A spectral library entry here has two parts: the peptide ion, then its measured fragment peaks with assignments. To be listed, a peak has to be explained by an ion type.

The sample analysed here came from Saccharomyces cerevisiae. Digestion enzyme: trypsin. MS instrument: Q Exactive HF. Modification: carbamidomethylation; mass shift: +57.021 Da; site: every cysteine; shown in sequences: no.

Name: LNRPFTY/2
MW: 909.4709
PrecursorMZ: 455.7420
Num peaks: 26
70.066 26 imm. P
74.061 18 imm. T
86.097 100 imm. L/I
112.087 6 imm. R-NH3
120.081 20 imm. F
136.076 39 imm. Y
182.081 25 y1
217.134 9 PF-CO internal
228.134 5 b2
245.128 4 PF internal
265.117 2 y2-H2O
271.151 8 NR internal
283.129 6 y2
328.166 1 PFT-H2O internal
346.176 2 PFT internal
356.241 3 a3
367.209 2 b3-NH3
384.235 12 b3
481.288 3 b4
600.361 15 a5
628.356 5 b5
683.349 2 y5
701.408 5 a6
711.394 2 b6-H2O
729.398 1 b6
797.394 1 y6
Confidence: 98%